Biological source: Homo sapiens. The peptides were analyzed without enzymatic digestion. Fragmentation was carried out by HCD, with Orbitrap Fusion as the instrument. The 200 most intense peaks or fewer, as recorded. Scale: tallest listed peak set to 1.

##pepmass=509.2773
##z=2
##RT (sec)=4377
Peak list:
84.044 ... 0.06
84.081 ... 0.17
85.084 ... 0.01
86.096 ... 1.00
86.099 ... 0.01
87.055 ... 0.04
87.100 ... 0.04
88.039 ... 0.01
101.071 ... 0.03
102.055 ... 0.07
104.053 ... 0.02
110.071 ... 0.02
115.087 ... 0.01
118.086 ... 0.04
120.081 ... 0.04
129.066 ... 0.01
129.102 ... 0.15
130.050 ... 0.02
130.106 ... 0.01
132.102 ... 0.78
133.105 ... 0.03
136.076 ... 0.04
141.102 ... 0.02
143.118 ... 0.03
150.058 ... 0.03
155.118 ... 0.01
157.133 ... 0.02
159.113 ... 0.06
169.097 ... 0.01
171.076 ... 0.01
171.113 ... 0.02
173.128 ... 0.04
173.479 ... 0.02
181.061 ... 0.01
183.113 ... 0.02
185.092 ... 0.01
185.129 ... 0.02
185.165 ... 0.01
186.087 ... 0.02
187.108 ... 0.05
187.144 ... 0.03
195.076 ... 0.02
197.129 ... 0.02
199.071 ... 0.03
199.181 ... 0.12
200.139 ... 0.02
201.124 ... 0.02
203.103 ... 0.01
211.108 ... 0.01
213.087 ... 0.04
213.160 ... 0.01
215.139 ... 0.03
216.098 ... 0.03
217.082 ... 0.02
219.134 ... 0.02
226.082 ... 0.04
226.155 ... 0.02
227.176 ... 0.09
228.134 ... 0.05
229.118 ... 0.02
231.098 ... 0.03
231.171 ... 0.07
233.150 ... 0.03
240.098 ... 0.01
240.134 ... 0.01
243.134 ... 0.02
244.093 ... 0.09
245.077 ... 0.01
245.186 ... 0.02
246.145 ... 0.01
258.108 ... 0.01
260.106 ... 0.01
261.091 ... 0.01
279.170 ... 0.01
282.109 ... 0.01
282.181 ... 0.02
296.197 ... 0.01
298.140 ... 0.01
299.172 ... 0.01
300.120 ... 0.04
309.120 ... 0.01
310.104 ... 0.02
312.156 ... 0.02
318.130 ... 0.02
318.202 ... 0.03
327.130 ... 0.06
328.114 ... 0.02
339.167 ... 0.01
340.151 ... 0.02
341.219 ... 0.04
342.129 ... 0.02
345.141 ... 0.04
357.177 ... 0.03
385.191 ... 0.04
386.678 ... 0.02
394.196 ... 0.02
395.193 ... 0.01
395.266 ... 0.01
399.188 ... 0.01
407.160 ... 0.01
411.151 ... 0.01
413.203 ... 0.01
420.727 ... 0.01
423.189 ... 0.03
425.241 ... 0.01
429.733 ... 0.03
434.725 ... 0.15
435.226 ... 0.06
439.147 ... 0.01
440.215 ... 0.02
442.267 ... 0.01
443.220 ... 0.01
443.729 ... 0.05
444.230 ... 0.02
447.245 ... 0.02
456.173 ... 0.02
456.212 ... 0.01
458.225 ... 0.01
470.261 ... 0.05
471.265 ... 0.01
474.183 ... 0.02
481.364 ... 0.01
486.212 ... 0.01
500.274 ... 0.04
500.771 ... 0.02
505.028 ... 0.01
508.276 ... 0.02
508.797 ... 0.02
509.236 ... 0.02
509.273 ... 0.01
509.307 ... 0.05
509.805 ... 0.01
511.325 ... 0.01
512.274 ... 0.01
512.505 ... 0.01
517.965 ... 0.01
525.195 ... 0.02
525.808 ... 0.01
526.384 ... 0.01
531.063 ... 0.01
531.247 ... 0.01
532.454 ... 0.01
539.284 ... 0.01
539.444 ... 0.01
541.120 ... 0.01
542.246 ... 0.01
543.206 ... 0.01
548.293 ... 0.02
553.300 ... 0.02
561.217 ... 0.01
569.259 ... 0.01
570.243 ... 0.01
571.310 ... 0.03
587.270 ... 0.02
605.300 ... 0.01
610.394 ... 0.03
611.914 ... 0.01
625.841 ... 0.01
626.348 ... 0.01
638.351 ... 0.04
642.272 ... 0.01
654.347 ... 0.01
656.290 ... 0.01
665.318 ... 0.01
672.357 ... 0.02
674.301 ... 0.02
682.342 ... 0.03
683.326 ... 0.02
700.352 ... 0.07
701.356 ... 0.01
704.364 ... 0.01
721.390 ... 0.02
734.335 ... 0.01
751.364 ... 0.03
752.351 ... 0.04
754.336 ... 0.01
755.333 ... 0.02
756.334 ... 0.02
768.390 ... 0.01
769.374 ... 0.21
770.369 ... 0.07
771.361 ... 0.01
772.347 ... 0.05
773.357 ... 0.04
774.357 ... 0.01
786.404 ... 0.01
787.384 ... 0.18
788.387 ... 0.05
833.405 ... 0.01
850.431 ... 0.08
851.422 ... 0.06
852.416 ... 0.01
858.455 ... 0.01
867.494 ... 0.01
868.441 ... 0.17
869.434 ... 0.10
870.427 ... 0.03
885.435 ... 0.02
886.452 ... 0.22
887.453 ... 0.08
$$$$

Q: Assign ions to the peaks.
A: 84.044 [Imm-E-18] | 86.096 [Imm-L/I] | 87.055 [Imm-N] | 87.100 [Imm-L/I M+1] | 102.055 [Imm-E] | 132.102 [y1] | 133.105 [y1 M+1] | 159.113 [int. SV-28] | 169.097 [int. SV-18] | 187.108 [int. SV] | 199.071 [int. ES-18] | 199.181 [a2] | 200.139 [int. LN-28] | 203.103 [int. ET-28] | 213.087 [int. ET-18] | 213.160 [y2-18] | 216.098 [int. NE-28] | 217.082 [int. ES] | 226.082 [int. NE-18] | 227.176 [b2] | 228.134 [int. LN] | 231.098 [int. ET] | 231.171 [y2] | 244.093 [int. NE] | 300.120 [int. TES-18] | 318.130 [int. TES] | 318.202 [y3] | 327.130 [int. NET-18] | 339.167 [int. LNE-18] | 341.219 [b3] | 345.141 [int. NET] | 357.177 [int. LNE] | 442.267 [a4] | 447.245 [y4] | 458.225 [int. LNET] | 470.261 [b4] | 471.265 [b4 M+1] | 474.183 [int. NETE] | 500.274 [precursor-18^2] | 500.771 [precursor-18^2 M+1] | 548.293 [y5] | 553.300 [b5-18] | 571.310 [b5] | 672.357 [a6] | 682.342 [b6-18] | 683.326 [b6-17] | 700.352 [b6] | 701.356 [b6 M+1] | 769.374 [b7-18] | 787.384 [b7] | 788.387 [b7 M+1] | 858.455 [a8] | 868.441 [b8-18] | 886.452 [b8] | 887.453 [b8 M+1]

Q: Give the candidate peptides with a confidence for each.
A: {"LLNETESVL": "fairly confident"}

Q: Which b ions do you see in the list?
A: b2, b3, b4, b5, b6, b7 and b8.

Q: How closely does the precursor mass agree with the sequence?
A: m/z calculated: 509.2768. Resulting error: +1.0 ppm.